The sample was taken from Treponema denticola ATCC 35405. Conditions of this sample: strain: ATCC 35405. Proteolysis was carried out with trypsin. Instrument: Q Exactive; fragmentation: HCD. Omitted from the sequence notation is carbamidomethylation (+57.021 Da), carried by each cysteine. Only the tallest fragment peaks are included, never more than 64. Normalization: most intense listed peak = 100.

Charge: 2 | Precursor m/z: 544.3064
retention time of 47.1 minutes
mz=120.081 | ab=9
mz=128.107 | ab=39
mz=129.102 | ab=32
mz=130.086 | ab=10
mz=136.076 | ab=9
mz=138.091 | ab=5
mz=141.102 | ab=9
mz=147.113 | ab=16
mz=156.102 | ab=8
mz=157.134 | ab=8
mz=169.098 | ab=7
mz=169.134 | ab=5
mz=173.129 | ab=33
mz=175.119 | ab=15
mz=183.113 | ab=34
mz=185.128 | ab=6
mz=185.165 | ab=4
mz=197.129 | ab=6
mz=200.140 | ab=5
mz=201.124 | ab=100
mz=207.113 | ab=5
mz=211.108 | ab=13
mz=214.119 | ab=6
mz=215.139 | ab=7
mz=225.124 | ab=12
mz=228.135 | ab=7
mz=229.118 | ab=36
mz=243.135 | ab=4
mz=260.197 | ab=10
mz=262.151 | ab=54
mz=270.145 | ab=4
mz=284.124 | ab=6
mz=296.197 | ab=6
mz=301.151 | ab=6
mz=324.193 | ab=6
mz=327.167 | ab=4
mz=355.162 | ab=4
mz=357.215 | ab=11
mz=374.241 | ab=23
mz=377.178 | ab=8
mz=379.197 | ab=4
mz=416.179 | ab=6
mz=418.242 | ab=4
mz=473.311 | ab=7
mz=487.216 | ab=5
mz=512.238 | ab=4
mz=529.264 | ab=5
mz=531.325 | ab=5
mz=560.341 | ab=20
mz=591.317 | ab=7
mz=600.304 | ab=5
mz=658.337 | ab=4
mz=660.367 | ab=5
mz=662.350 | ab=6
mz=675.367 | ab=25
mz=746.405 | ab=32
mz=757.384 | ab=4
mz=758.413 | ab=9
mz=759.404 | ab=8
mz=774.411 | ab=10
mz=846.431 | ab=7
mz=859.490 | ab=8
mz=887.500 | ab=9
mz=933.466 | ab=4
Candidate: EVIAN(+0.98)SVNLK
Certainty: very strong, 99%
Mods: deamidation on N5
Molecular formula: C47H82N12O17
Theoretical neutral mass: 1086.5921 Da
Error: +5.7 ppm
Share of listed intensity explained: 50%
Cleavages seen: 8 of 9
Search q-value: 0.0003
Species: Treponema denticola
Precursor neutral mass: 1086.598 Da
Residues whose order the peaks leave open: E1-V2
Annotation:
- y1-H2O, 129.10
- y1-NH3, 130.09
- y1, 147.11
- int IA-CO, 157.13
- int IA, 185.13
- int NL-CO, 200.14
- a2, 201.12
- b2-H2O, 211.11
- int VN, 214.12
- int NL, 228.14
- b2, 229.12
- y2, 260.20
- int SVN, 301.15
- b3-H2O, 324.19
- y3-NH3, 357.22
- y3, 374.24
- int N(+0.98)SVN, 416.18
- y4, 473.31
- y5, 560.34
- y6-NH3, 658.34
- y6, 675.37
- y7, 746.41
- y8, 859.49